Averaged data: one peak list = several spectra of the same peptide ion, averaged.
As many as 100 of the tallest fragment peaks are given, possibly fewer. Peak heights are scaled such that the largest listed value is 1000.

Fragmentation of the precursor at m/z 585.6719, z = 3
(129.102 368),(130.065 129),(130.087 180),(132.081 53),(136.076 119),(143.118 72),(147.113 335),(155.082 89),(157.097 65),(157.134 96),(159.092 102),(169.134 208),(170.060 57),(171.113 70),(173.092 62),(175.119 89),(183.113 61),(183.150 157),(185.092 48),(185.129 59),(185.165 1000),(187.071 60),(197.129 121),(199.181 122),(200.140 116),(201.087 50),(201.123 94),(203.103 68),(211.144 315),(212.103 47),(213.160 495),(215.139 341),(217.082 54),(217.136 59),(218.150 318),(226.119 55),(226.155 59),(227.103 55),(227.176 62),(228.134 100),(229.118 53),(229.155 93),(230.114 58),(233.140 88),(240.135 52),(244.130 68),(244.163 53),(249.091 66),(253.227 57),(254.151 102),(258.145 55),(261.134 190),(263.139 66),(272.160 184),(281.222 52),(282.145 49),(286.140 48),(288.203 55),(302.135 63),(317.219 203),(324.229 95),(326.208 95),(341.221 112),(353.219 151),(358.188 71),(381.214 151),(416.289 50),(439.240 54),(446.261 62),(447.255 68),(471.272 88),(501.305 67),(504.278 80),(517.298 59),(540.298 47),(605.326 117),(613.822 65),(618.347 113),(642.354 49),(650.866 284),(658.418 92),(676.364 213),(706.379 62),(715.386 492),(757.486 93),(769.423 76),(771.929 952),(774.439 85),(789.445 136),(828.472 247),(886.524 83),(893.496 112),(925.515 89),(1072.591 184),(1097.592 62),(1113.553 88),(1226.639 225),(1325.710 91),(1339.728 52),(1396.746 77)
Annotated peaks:
ion	m/z
a2	185.165
y14++	771.929
b2	213.160
y13++	715.386
y1-H2O	129.102
y1	147.113
y2	218.150
y12++	650.866
y15++	828.472
y3	317.219
int(VTA)	272.160
y1-NH3	130.087
y2-H2O	200.140
y6	618.347
int(VTA-H2O)	254.151
y2-NH3	201.123
y8	774.439
int(TAE)	302.135
y13-H2O++	706.379
y4	446.261
y5	517.298
int(GVT)	258.145
int(GVT-H2O)	240.135
y12-NH3++	642.354
int(EGV)	286.140
Match: VLIEQRLEGVTAEVAK (99%)
Molecular formula: C77H135N21O25

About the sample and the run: Sampled organism(s): Escherichia coli. Fragmentation mode: HCD.